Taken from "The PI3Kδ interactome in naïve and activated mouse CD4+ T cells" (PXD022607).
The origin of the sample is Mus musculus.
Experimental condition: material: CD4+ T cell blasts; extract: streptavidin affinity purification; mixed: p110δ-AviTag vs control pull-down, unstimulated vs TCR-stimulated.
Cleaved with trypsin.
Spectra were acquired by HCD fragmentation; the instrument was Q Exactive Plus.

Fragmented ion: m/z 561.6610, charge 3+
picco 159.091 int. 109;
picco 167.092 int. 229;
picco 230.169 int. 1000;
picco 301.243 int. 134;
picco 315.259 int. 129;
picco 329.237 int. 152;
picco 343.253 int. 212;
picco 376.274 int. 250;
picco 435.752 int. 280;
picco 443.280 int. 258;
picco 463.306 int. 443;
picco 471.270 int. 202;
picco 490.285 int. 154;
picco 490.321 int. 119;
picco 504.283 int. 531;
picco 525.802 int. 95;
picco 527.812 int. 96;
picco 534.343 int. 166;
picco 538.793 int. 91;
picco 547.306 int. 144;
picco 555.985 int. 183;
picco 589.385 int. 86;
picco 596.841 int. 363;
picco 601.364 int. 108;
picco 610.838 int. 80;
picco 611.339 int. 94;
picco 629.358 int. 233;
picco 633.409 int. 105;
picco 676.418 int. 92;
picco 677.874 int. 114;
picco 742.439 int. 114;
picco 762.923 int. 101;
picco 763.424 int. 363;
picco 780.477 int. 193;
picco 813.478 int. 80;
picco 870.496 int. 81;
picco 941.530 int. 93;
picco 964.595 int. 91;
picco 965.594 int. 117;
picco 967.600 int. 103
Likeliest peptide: (tmt)-VNWLAH(cam)NVSK(tmt)
Match probability: 90%
Mods: a TMT 6/10/11-plex tag on the N-terminus, carbamidomethylation on H6 and a TMT 6/10/11-plex tag on K10 | Molecular formula: C71[13C]8H125N19[15N]2O19 | Calculated monoisotopic mass: 1681.9670 Da | Error: -3.4 ppm | Bonds covered: 8 of 9 | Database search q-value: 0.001 | Precursor neutral mass: 1681.961 Da
Explained peaks: immonium W = 159.09 | intact tag = 230.17 | a1 = 301.24 | b1 = 329.24 | y1 = 376.27 | y5(2+) = 435.75 | b2 = 443.28 | y2 = 463.31 | y6(2+) = 471.27 | b6(2+) = 504.28 | y7(2+) = 527.81 | precursor-NH3(3+) = 555.99 | a3 = 601.36 | b8(2+) = 610.84 | b8(2+) iso1 = 611.34 | b3 = 629.36 | y4 = 676.42 | y9(2+) = 677.87 | b4 = 742.44 | b5 = 813.48 | y5 = 870.50 | y6 = 941.53